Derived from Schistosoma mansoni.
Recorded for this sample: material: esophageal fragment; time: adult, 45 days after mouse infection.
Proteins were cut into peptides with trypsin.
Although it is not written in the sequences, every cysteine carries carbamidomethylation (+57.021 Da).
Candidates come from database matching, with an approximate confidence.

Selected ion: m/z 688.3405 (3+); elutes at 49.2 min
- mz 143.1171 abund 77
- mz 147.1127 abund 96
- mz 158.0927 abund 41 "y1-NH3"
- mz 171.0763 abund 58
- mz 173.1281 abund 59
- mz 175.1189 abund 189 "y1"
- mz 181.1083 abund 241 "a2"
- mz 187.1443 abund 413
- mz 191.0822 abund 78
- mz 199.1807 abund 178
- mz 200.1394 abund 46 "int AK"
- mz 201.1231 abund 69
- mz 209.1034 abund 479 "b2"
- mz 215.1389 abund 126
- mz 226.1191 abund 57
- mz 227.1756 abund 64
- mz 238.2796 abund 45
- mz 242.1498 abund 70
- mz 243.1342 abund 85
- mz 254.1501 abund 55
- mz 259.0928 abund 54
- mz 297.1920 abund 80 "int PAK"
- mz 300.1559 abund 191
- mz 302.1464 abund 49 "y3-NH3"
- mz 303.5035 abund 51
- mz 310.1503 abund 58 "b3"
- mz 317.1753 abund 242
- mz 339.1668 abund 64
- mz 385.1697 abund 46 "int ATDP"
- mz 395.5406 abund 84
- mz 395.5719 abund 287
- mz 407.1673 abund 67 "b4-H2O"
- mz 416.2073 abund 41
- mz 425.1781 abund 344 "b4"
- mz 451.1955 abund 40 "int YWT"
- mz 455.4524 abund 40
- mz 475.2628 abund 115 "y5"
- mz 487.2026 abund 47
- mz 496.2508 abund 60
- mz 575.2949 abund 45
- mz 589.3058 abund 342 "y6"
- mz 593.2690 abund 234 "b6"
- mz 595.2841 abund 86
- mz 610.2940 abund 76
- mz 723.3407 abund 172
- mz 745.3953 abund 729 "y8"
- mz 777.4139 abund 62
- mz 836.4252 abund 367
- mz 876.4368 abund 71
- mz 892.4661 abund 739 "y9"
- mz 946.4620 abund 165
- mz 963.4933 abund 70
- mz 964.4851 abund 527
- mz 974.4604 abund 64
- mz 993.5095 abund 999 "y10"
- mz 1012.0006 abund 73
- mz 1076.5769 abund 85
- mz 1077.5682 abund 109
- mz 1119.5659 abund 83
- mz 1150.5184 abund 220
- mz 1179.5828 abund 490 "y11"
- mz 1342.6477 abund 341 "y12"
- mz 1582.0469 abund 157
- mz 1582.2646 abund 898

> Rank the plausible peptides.
HATDPAKYWTFGVNGVSGR
Confidence in the match: 99%

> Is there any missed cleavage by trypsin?
Cleavage was missed after K7, for a total of 1.